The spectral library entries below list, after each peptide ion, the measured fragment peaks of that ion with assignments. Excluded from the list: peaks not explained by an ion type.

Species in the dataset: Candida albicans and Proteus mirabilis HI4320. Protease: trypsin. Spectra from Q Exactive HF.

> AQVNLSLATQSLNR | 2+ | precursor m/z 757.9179
158.092 | 0.06 y1-NH3
173.128 | 0.05 int(LS-CO)
175.119 | 0.23 y1
183.076 | 0.34 b2-NH3
183.112 | 0.07 int(LS-H2O)
200.103 | 1.00 b2
200.139 | 0.15 int(QV-CO)
201.124 | 0.06 int(LS)
214.119 | 0.21 int(VN)
228.135 | 0.15 int(QV)
272.134 | 0.07 y2-NH3
299.172 | 0.15 b3
327.203 | 0.09 int(VNL)
402.246 | 0.08 y3
413.216 | 0.05 b4
489.280 | 0.09 y4
526.302 | 0.05 b5
617.335 | 0.08 y5
718.385 | 0.21 y6
789.425 | 0.37 y7
902.504 | 0.30 y8
972.525 | 0.06 y9-NH3
989.539 | 0.53 y9
1102.621 | 0.16 y10
1216.660 | 0.20 y11
1315.715 | 0.12 y12
Estimated confidence: almost certain

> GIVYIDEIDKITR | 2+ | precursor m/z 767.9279
136.075 | 0.74 imm. Y
143.118 | 0.90 a2
171.113 | 0.88 b2
175.119 | 0.34 y1
197.130 | 0.09 int(IT-H2O)
201.124 | 0.15 int(ID-CO)
215.138 | 0.07 int(IT)
217.081 | 0.07 int(DE-CO)
229.118 | 0.15 int(ID)
235.144 | 0.26 int(VY-CO)
245.077 | 0.14 int(DE)
249.160 | 0.32 int(YI-CO)
263.139 | 0.28 int(VY)
270.180 | 0.94 b3
277.157 | 0.10 int(YI)
389.250 | 0.09 y3
405.249 | 0.10 a4
433.246 | 0.09 b4
517.345 | 0.75 y4
632.374 | 0.22 y5
745.455 | 0.25 y6
874.497 | 0.36 y7
989.526 | 1.00 y8
1102.608 | 0.58 y9
1265.676 | 0.48 y10
1364.739 | 0.09 y11
Estimated confidence: almost certain